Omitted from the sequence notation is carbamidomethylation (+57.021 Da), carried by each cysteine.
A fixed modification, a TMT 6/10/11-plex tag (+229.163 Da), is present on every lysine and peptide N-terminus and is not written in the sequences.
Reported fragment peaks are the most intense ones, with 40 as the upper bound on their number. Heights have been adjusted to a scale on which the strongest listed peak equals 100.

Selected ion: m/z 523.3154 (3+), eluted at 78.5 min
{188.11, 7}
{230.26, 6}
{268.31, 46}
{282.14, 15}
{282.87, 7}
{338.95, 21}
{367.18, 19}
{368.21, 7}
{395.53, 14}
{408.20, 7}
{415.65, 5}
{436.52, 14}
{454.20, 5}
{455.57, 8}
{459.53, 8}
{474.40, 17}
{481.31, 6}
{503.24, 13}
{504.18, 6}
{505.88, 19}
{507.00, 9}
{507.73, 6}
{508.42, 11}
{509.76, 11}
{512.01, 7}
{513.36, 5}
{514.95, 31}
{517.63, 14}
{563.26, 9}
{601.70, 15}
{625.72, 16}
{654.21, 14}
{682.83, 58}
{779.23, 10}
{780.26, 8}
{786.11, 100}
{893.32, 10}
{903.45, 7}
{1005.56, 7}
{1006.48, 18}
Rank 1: HPVLLLHPLGGW, probability 99%
Modifications: only the fixed ones
Calculated mass: 1566.9238 Da
Bond coverage: 7 of 11
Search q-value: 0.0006
Observed mass: 1566.924 Da
Order not fixed by the main ion series: P2-V3, L6-L9
Fragment ions:
282.14 → b3^2
338.95 → b4^2
367.18 → b1
368.21 → b1+i
395.53 → b5^2
436.52 → b10^3
503.24 → y9^2
517.63 → precursor-H2O^3
563.26 → b3
601.70 → y11^2
625.72 → b9^2
654.21 → b10^2
682.83 → b11^2
779.23 → y7
1005.56 → y9

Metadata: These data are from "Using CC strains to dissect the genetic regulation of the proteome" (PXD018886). The sample analysed here came from Mus musculus. The sample: material: liver; strain: Collaborative Cross inbred strains (mixed); mixed: 10 Collaborative Cross mice of both sexes plus pooled reference channel. The proteins underwent trypsin digestion. The spectra come from Orbitrap Fusion Lumos, and fragmentation was by CID. Low-resolution MS/MS; allow 0.5 m/z on fragment masses.